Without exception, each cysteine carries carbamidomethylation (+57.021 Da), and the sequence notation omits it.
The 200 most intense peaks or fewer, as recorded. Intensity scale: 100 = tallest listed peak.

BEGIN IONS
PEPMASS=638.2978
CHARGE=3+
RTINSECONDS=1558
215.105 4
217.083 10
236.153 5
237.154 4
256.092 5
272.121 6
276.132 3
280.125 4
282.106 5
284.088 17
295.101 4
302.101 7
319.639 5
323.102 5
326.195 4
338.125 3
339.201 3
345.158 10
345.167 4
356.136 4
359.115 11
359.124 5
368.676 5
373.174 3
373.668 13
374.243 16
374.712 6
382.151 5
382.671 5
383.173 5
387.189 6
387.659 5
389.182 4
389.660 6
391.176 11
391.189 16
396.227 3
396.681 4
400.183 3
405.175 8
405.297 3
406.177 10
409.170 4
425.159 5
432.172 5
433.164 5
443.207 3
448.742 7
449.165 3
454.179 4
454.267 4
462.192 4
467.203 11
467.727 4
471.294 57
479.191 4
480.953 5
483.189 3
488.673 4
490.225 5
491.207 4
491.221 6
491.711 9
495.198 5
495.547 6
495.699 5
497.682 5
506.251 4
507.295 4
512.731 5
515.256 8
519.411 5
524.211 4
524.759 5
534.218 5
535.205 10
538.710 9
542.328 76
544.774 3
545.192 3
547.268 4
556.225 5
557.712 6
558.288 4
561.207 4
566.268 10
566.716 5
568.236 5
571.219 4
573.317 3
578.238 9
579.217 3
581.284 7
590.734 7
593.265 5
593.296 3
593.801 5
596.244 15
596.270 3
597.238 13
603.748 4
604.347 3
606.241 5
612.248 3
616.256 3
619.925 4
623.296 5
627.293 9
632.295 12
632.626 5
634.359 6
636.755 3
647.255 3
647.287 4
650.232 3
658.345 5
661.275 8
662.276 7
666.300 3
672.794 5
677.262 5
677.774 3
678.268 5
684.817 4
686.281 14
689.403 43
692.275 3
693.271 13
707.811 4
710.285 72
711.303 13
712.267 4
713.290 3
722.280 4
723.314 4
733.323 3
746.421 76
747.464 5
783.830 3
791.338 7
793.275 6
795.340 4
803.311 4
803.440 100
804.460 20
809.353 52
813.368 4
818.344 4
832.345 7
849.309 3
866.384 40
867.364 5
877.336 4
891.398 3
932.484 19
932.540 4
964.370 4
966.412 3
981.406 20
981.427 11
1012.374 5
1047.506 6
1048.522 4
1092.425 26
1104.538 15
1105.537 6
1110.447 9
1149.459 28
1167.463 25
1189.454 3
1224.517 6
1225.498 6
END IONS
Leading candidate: DAGHNTNVGDEGGFAPNLK
Probability correct: 99%
PTMs: none | Calculated monoisotopic mass: 1911.8711 Da | Precursor error: +0.2 ppm | Matched intensity: 56% | Bond coverage: 12 of 18 | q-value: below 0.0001 | Protein: Enolase (eno, Q57D07) | Residues: 194-212 | Protein's organism: Brucella abortus | Residues whose order the peaks leave open: D1-N5, N17-K19
Interpreted peaks:
236.153,y4++
276.132,GFA internal
284.088,GDE-H2O internal
302.101,GDE internal
374.243,y3
396.227,APNL internal
405.175,b8++
454.267,y4-NH3
467.203,a5
471.294,y4
491.207,b10++
495.198,b5
515.256,y10-H2O++
542.328,y5
578.238,b6-H2O
579.217,b6-NH3
593.296,y12-H2O++
593.801,y12-NH3++
596.244,b6
603.748,b13-H2O++
632.295,precursor-H2O+++
632.626,precursor-H2O+++ isotope
677.774,b14-NH3++
686.281,b14++
689.403,y6
692.275,b7-H2O
693.271,b7-NH3
710.285,b7
713.290,b15-NH3++
746.421,y7
791.338,b8-H2O
803.440,y8
809.353,b8
818.344,b17-H2O++
866.384,b9
932.484,y9
964.370,b10-NH3
981.406,b10
1047.506,y10
1092.425,b11-H2O
1104.538,y11
1105.537,y11 isotope
1110.447,b11
1149.459,b12-H2O
1167.463,b12

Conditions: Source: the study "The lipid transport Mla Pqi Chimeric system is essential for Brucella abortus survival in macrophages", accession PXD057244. Material from Brucella abortus was analysed. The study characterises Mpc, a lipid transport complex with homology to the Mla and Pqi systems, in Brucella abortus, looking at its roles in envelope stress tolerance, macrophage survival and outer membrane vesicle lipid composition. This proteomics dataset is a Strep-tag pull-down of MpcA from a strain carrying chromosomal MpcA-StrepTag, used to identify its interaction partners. The sample: material: cell lysate; extract: Strep-tag affinity pull-down of MpcA (MagStrep XT beads). Protease: trypsin. Instrument = timsTOF Pro.